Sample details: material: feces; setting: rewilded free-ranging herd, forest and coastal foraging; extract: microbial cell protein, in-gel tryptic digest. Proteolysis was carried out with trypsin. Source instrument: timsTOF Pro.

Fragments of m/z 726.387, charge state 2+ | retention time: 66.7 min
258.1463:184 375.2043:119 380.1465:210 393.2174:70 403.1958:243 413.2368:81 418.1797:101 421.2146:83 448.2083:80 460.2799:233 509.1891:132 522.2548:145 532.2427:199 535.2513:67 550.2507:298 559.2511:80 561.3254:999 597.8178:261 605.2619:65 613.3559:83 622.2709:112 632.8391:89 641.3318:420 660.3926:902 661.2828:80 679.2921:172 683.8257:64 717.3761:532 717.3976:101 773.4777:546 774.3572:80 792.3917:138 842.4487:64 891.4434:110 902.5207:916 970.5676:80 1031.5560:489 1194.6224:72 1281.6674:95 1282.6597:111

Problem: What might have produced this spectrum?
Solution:
1) GLSYEEIVTQ(deam)ALK: probable, 95%

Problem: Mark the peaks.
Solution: 258.1463 [b3]; 380.1465 [int. SYE]; 403.1958 [b4-H2O]; 421.2146 [b4]; 460.2799 [y4]; 509.1891 [int. SYEE]; 522.2548 [a5]; 532.2427 [b5-H2O]; 550.2507 [b5]; 561.3254 [y5]; 597.8178 [y10 2+]; 641.3318 [y11 2+]; 660.3926 [y6]; 661.2828 [b6-H2O]; 679.2921 [b6]; 717.3761 [prec-H2O 2+]; 773.4777 [y7]; 774.3572 [b7-H2O]; 792.3917 [b7]; 891.4434 [b8]; 902.5207 [y8]; 1031.5560 [y9]; 1194.6224 [y10]; 1281.6674 [y11]; 1282.6597 [y11 isotope]

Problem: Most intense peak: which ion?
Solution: m/z 561.3254 corresponds to y5, i.e. the last 5 residues (TQALK), charge 1+.

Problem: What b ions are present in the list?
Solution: b3, b4, b5, b6, b7 and b8.

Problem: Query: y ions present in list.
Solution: y4, y5, y6, y7, y8, y9, y10 and y11.